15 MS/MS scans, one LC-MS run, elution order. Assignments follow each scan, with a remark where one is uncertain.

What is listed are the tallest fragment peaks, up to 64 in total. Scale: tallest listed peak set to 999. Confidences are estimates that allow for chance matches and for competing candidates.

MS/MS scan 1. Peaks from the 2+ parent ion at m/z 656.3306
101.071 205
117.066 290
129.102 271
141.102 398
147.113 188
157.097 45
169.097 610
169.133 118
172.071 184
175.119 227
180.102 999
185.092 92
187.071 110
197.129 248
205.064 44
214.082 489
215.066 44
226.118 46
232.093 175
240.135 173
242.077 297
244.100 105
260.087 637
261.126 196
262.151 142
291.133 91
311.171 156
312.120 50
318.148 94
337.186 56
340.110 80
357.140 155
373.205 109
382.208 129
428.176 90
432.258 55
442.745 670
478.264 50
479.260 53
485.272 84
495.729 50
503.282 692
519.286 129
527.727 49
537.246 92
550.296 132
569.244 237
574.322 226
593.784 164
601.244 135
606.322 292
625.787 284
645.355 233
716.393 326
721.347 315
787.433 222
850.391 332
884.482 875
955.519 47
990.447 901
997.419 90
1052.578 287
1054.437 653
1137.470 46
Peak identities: 147.113 = y1; 503.282 = y5; 574.322 = y6; 645.355 = y7; 716.393 = y8; 787.433 = y9; 884.482 = y10; 442.745 = y10++; 955.519 = y11; 478.264 = y11++; 1052.578 = y12; 260.087 = b2; 357.140 = b3; 428.176 = b4; 129.102 = y1-H2O; 485.272 = y5-H2O; 242.077 = b2-H2O; 117.066 = a1; 232.093 = a2; 240.135 = int. APA; 311.171 = int. APAA; 337.186 = int. PAPA; 382.208 = int. PAAAA; 479.260 = int. PAPAAA
Peptide: (cam)-SDPAPAAAAPASTK (65%); else SD(cam)PAPAAAAPASTK (5%)

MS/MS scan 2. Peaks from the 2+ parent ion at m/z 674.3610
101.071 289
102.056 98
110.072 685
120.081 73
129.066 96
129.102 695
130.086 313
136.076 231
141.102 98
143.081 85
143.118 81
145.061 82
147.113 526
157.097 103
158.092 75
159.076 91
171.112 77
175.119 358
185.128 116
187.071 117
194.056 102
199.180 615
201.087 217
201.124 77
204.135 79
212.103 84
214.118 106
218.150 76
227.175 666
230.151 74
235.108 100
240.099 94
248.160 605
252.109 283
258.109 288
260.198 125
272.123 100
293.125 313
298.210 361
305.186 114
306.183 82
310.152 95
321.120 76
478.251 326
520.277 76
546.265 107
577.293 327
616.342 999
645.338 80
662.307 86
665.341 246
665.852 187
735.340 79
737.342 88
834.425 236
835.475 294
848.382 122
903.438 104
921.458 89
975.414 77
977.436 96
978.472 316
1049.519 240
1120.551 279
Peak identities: 147.113 = y1; 248.160 = y2; 305.186 = y3; 520.277 = y6; 577.293 = y7; 834.425 = y10; 921.458 = y11; 978.472 = y12; 1049.519 = y13; 1120.551 = y14; 227.175 = b2; 298.210 = b3; 129.102 = y1-H2O; 130.086 = y1-NH3; 230.151 = y2-H2O; 903.438 = y11-H2O; 199.180 = a2; 665.341 = precursor-NH3++; 214.118 = int. VGG
Peptide: LLAAGSGTVGGGTGTK isolated at M+1 (90%)
Explained intensity: 44%
Bond coverage: 10 of 15
Order taken from the database: G7-V9, G11-T13

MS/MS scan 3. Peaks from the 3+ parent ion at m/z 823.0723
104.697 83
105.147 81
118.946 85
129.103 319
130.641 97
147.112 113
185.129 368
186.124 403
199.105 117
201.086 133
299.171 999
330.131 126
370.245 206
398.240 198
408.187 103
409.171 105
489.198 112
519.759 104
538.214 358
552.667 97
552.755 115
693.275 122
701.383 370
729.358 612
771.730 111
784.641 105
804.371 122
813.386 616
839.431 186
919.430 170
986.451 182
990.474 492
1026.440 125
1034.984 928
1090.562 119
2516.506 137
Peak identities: 147.112 = y1; 701.383 = y6; 986.451 = y26++; 1034.984 = y27++; 185.129 = b2; 299.171 = b3; 398.240 = b4; 129.103 = y1-H2O; 370.245 = a4; 330.131 = int. AEE
Peptide: LANVPSGGGGGGGGGGAAASGGGAAPAEEKK isolated at M+1 (60%)

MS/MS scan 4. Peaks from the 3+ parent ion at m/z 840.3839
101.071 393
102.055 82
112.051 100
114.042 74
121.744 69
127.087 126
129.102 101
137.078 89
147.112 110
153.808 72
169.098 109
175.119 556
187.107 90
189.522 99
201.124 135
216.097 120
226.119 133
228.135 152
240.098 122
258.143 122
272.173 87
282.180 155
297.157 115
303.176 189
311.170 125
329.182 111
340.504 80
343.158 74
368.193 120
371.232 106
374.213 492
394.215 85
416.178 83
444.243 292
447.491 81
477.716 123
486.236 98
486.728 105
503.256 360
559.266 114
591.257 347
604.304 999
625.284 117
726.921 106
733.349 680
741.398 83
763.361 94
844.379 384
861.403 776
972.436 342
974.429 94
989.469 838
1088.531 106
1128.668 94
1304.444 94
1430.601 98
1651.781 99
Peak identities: 175.119 = y1; 303.176 = y2; 374.213 = y3; 503.256 = y4; 604.304 = y5; 733.349 = y6; 861.403 = y7; 989.469 = y8; 1088.531 = y9; 201.124 = b2; 371.232 = b4; 1430.601 = b19; 486.236 = y4-NH3; 844.379 = y7-NH3; 972.436 = y8-NH3; 486.728 = y8-NH3++; 282.180 = b3-H2O; 169.098 = int. SV-H2O; 187.107 = int. SV; 228.135 = int. VQ; 258.143 = int. SVA; 329.182 = int. SVAA; 343.158 = int. DVQ; 101.071 = Q immonium; 102.055 = E immonium
Peptide: LSVAATSGGGGGGGGGGDDVQQETEAQR isolated at M+1 (90%)
Explained intensity: 67%
Bond coverage: 11 of 27
Order taken from the database: L1-S2, V3-A4, A5-D19

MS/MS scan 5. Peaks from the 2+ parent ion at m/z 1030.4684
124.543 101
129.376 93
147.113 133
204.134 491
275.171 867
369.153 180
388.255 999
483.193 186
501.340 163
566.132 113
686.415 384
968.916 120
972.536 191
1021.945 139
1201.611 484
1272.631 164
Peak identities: 147.113 = y1; 204.134 = y2; 275.171 = y3; 388.255 = y4; 501.340 = y5; 686.415 = y8; 972.536 = y12; 1201.611 = y15; 1272.631 = y16; 369.153 = b6-H2O; 483.193 = b8-H2O; 1021.945 = precursor-NH3++
Peptide: TGGGGGGGGDDAGGN(deam)GTGAGGAILAGK (90%)
Explained intensity: 91%
Bond coverage: 9 of 26
Order taken from the database: T1-D11, G13-N15, G16-A19, G20-A22

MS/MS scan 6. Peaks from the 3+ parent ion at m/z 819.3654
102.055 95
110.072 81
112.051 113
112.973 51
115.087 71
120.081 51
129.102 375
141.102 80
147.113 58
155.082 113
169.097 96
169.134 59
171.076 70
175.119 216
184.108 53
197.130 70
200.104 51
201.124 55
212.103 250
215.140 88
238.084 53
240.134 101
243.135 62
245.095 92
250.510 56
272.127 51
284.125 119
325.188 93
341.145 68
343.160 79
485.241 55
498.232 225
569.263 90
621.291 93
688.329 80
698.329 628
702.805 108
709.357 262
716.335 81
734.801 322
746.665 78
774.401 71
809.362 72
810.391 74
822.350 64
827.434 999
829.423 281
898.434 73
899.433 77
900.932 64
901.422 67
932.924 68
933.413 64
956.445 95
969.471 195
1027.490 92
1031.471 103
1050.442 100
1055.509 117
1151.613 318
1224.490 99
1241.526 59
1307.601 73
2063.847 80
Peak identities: 147.113 = y1; 621.291 = y7; 822.350 = y10; 1050.442 = y14; 1224.490 = y16; 734.801 = y18++; 498.232 = b5; 569.263 = b6; 716.335 = b7; 829.423 = b8; 129.102 = y1-H2O; 702.805 = y18-CH4SO++; 698.329 = b7-H2O; 898.434 = b9-H2O; 969.471 = b10-H2O; 485.241 = b10-H2O++; 102.055 = E immonium; 110.072 = H immonium; 120.081 = F immonium; 899.433 = b9-H2O iso1
Peptide: SSSHVAFLSAPM(ox)SSGGGGGGSGGSGESK isolated at M+1 (90%)
Explained intensity: 38%
Bond coverage: 10 of 27
Order taken from the database: S1-V5, S9-A10, P11-M12, G19-S21, G22-S27

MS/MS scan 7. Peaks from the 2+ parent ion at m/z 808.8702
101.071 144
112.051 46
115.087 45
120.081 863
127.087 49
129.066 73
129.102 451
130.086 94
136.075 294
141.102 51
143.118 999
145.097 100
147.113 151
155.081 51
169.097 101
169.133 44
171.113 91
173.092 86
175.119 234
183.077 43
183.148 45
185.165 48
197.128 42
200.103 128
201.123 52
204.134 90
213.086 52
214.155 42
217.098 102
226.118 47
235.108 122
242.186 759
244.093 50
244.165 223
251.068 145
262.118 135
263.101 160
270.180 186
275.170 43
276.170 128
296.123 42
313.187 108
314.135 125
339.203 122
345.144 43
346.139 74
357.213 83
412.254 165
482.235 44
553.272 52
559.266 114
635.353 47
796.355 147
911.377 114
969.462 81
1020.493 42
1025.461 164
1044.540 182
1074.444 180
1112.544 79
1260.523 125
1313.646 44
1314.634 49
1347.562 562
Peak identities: 175.119 = y1; 482.235 = y4; 553.272 = y5; 796.355 = y7; 911.377 = y8; 1074.444 = y9; 1260.523 = y10; 1347.562 = y11; 171.113 = b1; 270.180 = b2; 357.213 = b3; 339.203 = b3-H2O; 143.118 = a1; 242.186 = a2; 101.071 = int. AG-CO; 129.066 = int. AG; 244.093 = int. NE; 136.075 = Y immonium
Peptide: (cam)-LVSWYDNEAGYSR (80%)

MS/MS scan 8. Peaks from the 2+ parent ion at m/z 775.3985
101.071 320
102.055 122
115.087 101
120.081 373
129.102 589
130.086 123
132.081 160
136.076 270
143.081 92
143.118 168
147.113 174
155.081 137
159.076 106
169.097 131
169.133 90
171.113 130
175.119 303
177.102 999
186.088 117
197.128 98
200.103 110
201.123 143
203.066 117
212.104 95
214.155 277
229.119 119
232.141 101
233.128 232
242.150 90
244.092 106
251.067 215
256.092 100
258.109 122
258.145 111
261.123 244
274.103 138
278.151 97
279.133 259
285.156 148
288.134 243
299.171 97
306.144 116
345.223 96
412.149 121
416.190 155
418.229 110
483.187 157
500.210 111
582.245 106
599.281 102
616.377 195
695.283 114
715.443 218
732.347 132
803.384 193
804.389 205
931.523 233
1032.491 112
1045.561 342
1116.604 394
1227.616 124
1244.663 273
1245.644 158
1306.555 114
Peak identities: 175.119 = y1; 232.141 = y2; 345.223 = y3; 616.377 = y6; 715.443 = y7; 931.523 = y9; 1045.561 = y10; 1116.604 = y11; 1244.663 = y12; 306.144 = b2; 1227.616 = y12-NH3; 288.134 = b2-H2O; 416.190 = b3-H2O; 177.102 = a1; 278.151 = a2; 258.145 = int. VSA; 101.071 = Q immonium; 102.055 = E immonium; 120.081 = F immonium
Peptide: (cam)-FTQANSEVSALLGR (70%)

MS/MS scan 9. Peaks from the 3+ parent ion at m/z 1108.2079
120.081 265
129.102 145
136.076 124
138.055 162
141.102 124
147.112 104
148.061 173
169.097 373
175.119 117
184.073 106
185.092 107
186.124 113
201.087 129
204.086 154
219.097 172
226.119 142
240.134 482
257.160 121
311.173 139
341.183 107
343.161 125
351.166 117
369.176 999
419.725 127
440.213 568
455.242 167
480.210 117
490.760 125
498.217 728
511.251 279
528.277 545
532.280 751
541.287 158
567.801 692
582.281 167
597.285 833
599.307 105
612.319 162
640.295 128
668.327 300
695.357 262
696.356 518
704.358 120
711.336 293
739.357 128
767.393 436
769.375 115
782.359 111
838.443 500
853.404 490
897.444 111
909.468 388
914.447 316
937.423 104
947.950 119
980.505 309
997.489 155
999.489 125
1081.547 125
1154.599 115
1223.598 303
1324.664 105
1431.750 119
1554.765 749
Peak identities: 148.061 = y1; 219.097 = y2; 914.447 = y9; 186.124 = b2; 528.277 = b6; 696.356 = b8; 767.393 = b9; 838.443 = b10; 419.725 = b10++; 909.468 = b11; 455.242 = b11++; 980.505 = b12; 490.760 = b12++; 1081.547 = b13; 541.287 = b13++; 612.319 = b15++; 1324.664 = b16; 1554.765 = b18; 897.444 = b21++; 997.489 = b23++; 201.087 = y2-H2O; 169.097 = b2-NH3; 369.176 = b4-NH3; 185.092 = b4-NH3++; 440.213 = b5-NH3; 511.251 = b6-NH3; 532.280 = b13-H2O++; 567.801 = b14-H2O++; 704.358 = b17-H2O++; 769.375 = b18-NH3++; 240.134 = int. AAP; 311.173 = int. AAAP; 343.161 = int. EAAA; 498.217 = int. PAAEE; 597.285 = int. PAAEEV
Peptide: KGEAAAPAAAAATAATTEPAAEAAAEAAPAAEEVVAE isolated at M+2 (90%)
Explained intensity: 71%
Bond coverage: 16 of 36
Order taken from the database: K1-G2, E3-A6, P7-A8, T17-E18, P19-A21, E22-A23, A24-A28, P29-V35

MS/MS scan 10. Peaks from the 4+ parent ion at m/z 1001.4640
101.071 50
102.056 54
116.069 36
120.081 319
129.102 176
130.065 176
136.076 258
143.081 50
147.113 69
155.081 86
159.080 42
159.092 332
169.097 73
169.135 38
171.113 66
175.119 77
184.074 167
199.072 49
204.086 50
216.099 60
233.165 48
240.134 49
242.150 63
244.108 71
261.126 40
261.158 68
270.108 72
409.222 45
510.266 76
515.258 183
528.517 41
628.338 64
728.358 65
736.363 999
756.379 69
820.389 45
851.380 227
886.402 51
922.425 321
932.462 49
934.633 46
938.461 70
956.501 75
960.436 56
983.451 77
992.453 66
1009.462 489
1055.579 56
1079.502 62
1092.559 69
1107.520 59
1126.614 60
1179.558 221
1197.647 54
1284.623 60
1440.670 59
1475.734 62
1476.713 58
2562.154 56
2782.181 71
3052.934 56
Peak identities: 175.119 = y1; 409.222 = y3; 510.266 = y4; 736.363 = y6; 851.380 = y7; 922.425 = y8; 1009.462 = y9; 1179.558 = y11; 261.158 = b2; 820.389 = b8; 233.165 = a2; 155.081 = int. GP; 171.113 = int. LG; 216.099 = int. NT; 242.150 = int. AGL; 244.108 = int. GW; 270.108 = int. PGD; 102.056 = E immonium; 120.081 = F immonium; 136.076 = Y immonium; 159.092 = W immonium
Peptide: FLGPFSGNTPSYLKGEYPGDYGWDTAGLSADPETFSR isolated at M+3 (80%); else FLGPFSGN(deam)TPSYLKGEYPGDYGWDTAGLSADPETFSR isolated at M+2 (10%)

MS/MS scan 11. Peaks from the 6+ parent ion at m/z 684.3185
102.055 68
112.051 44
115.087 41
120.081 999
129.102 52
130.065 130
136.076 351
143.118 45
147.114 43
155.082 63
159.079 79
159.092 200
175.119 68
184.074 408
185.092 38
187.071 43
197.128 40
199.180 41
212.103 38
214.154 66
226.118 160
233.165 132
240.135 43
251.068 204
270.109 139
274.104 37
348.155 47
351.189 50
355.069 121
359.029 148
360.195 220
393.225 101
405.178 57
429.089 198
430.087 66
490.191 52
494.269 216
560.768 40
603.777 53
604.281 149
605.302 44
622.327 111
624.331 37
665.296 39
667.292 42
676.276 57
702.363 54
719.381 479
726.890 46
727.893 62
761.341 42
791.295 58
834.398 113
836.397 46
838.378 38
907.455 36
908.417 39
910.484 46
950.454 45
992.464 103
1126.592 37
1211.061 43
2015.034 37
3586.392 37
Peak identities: 175.119 = y1; 393.225 = y3; 494.269 = y4; 622.327 = y5; 719.381 = y6; 360.195 = y6++; 834.398 = y7; 992.464 = y9; 950.454 = b9; 605.302 = y5-NH3; 702.363 = y6-NH3; 351.189 = y6-H2O++; 233.165 = a2; 155.082 = int. GP; 185.092 = int. PS; 187.071 = int. GE; 226.118 = int. PQ; 270.109 = int. PGD; 274.104 = int. SAD; 348.155 = int. PYS; 490.191 = int. WDTS; 102.055 = E immonium; 120.081 = F immonium; 136.076 = Y immonium; 159.092 = W immonium
Peptide: FLGPYSDGLTPSYLNGEFPGDYGWDTSGLSADPQTFAR isolated at M+2 (50%); else FLGPYSDGLTPSYLN(deam)GEFPGDYGWDTSGLSADPQTFAR isolated at M+1 (10%)

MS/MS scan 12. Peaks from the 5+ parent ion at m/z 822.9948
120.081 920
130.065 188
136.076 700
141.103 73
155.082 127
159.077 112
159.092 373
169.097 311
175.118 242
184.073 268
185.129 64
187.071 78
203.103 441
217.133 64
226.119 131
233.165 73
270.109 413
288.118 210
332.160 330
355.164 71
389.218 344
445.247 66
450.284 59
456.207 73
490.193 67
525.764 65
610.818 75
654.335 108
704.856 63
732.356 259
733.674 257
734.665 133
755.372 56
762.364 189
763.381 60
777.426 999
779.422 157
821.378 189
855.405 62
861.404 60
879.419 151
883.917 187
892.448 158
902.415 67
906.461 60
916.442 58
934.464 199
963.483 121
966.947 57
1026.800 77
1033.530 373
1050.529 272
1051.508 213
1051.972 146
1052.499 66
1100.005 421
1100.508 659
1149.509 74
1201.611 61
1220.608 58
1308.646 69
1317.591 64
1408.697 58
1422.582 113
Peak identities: 175.118 = y1; 450.284 = y3; 777.426 = y6; 389.218 = y6++; 892.448 = y7; 963.483 = y8; 1050.529 = y9; 525.764 = y9++; 1220.608 = y11; 610.818 = y11++; 654.335 = y12++; 1408.697 = y13; 704.856 = y13++; 762.364 = y14++; 855.405 = y15++; 883.917 = y16++; 1100.005 = y20++; 733.674 = y20+++; 821.378 = b8; 934.464 = b9; 1033.530 = b10; 1201.611 = b12; 217.133 = y3-NH3++; 916.442 = b9-H2O; 233.165 = a2; 141.103 = int. PA-CO; 155.082 = int. GP; 159.077 = int. TG; 169.097 = int. PA; 187.071 = int. GE; 270.109 = int. PGD; 288.118 = int. TGE; 332.160 = int. PFS; 490.193 = int. WDTS; 120.081 = F immonium; 136.076 = Y immonium; 159.092 = W immonium; 1100.508 = y20++ iso1
Peptide: FLGPFSDGLVPAYLTGEFPGDYGWDTSGLSADPETFKR isolated at M+1 (90%)
Explained intensity: 74%
Bond coverage: 17 of 37
Order taken from the database: F1-G8, P11-A12, Y13-F18, P19-Y22, G28-L29, P33-T35, F36-K37

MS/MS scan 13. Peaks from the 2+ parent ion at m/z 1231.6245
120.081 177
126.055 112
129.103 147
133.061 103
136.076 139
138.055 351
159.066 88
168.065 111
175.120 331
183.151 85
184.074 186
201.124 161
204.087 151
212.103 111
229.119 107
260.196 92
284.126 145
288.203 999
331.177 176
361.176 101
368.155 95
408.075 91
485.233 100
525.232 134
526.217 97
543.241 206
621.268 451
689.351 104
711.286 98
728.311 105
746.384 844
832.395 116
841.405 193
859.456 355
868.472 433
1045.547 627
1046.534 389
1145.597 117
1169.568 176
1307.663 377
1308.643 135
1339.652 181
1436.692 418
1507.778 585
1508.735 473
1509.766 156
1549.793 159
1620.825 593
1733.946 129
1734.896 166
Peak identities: 175.120 = y1; 288.203 = y2; 689.351 = y7; 746.384 = y8; 859.456 = y9; 1045.547 = y10; 1307.663 = y12; 1436.692 = y13; 1507.778 = y14; 1620.825 = y15; 1733.946 = y16; 229.119 = b2; 543.241 = b5; 728.311 = b7; 841.405 = b8; 525.232 = b5-H2O; 526.217 = b5-NH3; 711.286 = b7-NH3; 201.124 = a2; 136.076 = Y immonium
Peptide: DLDQAGQIIAEYVWIGGTGADLR isolated at M+1 (99%)
Explained intensity: 55%
Bond coverage: 13 of 22
Order taken from the database: D1-L2, D3-A5, G6-Q7, Y12-V13, G17-D21

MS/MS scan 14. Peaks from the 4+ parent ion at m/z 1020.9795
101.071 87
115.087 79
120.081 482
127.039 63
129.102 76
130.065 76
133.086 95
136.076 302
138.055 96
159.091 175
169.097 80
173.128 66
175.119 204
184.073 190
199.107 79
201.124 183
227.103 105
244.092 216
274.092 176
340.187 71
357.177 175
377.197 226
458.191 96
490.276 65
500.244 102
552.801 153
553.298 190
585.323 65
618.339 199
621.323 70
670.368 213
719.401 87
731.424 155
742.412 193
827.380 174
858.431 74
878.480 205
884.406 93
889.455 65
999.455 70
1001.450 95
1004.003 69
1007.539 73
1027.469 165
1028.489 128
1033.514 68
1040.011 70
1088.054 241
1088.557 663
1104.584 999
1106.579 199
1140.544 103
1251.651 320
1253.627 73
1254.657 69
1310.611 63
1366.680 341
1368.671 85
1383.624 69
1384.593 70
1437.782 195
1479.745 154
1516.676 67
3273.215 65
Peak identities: 175.119 = y1; 377.197 = y3; 490.276 = y4; 618.339 = y5; 731.424 = y6; 878.480 = y7; 1007.539 = y8; 1104.584 = y9; 552.801 = y9++; 1251.651 = y10; 1366.680 = y11; 1479.745 = y12; 201.124 = b2; 500.244 = b5; 827.380 = b8; 1027.469 = b10; 1140.544 = b11; 1383.624 = b13; 173.128 = a2; 199.107 = int. PT; 227.103 = int. PE; 244.092 = int. QD; 357.177 = int. LQD; 458.191 = int. NEVD; 101.071 = Q immonium; 120.081 = F immonium; 553.298 = y9++ iso1
Peptide: SLGQNPTEAELQDMINEVDADGN(deam)GTIDFPEFIQLMAR isolated at M+1 (55%); else SLGQNPTEAELQDMINEVDADGNGTIDFPEFIQLMAR isolated at M+2 (25%); else SLGQNPTEAELQDMIN(deam)EVDADGNGTIDFPEFIQLMAR isolated at M+1 (10%)

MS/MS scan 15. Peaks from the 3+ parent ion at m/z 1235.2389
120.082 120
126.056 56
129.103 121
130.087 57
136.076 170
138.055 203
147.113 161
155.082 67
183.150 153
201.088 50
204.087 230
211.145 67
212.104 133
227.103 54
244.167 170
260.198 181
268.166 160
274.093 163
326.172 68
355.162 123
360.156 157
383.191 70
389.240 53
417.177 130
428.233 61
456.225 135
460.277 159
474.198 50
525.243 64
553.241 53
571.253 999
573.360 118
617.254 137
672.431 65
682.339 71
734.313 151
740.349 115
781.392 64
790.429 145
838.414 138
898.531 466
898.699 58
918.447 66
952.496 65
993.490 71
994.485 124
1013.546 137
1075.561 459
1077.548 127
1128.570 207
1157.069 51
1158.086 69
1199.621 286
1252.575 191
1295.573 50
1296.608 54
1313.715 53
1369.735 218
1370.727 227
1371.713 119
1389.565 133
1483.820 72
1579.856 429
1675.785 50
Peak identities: 147.113 = y1; 260.198 = y2; 389.240 = y3; 460.277 = y4; 573.360 = y5; 672.431 = y6; 898.531 = y8; 1013.546 = y9; 1128.570 = y10; 1199.621 = y11; 1369.735 = y13; 1579.856 = y15; 790.429 = y15++; 1075.561 = y21++; 1157.069 = y22++; 129.103 = y1-H2O; 130.087 = y1-NH3; 212.104 = int. PGG; 268.166 = int. PLG; 326.172 = int. DPL; 360.156 = int. PFD; 383.191 = int. DPLG; 417.177 = int. GPFD; 456.225 = int. PGGPF; 571.253 = int. PGGPFD; 120.082 = F immonium; 136.076 = Y immonium; 1370.727 = y13 iso1
Peptide: FDESAYDSMDNLYPGGPFDPLGLADDPEVLAELK isolated at M+3 (85%)
Explained intensity: 62%
Bond coverage: 14 of 33
Order taken from the database: F1-L12, P14-D19, P20-L21, G22-L23, P27-E28

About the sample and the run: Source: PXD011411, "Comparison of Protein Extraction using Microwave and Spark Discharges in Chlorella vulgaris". The analysed material came from Chlorella vulgaris. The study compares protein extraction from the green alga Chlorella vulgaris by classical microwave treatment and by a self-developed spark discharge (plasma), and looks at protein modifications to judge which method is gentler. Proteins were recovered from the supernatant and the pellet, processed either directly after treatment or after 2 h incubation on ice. Recorded for this sample: material: whole cells; treatment: spark discharge; extract: pellet; time: directly processed. The protein sample was treated with trypsin for digestion. For these measurements the instrument was Q Exactive and fragmentation was done by HCD.